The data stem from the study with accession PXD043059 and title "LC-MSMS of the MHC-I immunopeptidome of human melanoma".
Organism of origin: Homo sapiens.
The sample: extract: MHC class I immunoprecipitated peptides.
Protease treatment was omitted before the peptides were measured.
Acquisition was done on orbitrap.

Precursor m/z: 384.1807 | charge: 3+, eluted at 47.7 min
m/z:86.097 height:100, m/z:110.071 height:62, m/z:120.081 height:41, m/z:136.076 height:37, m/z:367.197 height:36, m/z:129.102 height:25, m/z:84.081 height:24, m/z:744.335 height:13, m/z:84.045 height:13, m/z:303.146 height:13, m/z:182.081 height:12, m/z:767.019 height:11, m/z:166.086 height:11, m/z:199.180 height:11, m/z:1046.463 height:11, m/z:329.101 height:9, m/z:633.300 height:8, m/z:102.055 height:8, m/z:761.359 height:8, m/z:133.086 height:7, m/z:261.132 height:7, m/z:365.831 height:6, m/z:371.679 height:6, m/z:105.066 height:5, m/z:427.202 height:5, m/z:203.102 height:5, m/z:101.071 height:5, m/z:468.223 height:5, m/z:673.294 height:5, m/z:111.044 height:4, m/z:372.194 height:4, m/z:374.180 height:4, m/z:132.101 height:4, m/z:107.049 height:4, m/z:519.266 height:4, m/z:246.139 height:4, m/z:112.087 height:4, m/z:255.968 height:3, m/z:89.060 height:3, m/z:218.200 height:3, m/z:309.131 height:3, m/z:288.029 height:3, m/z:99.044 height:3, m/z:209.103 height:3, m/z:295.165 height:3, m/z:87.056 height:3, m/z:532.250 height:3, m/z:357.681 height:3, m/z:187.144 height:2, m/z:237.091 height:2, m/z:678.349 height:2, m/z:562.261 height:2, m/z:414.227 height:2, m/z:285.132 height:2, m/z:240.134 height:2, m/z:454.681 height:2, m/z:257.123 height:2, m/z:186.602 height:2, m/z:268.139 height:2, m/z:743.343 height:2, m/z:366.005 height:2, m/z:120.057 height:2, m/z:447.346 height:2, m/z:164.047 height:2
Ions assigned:
m/z 166.086: y1+
m/z 303.146: y2+
m/z 374.180: y3+
m/z 468.223: y7++
m/z 532.250: y8++
m/z 372.194: b3+
m/z 186.602: b3++
m/z 519.266: b4+
m/z 285.132: y2-H2O+
m/z 1046.463: y8-NH3+
m/z 562.261: RFEE internal
m/z 84.045: Imm-E-H2O
m/z 101.071: Imm-Q
m/z 102.055: Imm-E
m/z 110.071: Imm-H
m/z 112.087: Imm-R-NH3
m/z 120.081: Imm-F
Rank 1: SQRFEEAHF
Assignment confidence: very high, 99%
Could also be: none
PTMs: none | Elemental formula: C51H71N15O16 | Calculated monoisotopic mass: 1149.5203 Da | Cleavages seen: 7 of 8 | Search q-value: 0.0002 | From protein: E3 SUMO-protein ligase PIAS3 (PIAS3, Q9Y6X2) | Organism: Homo sapiens | Measured neutral mass: 1149.520 Da | Residues whose order the peaks leave open: none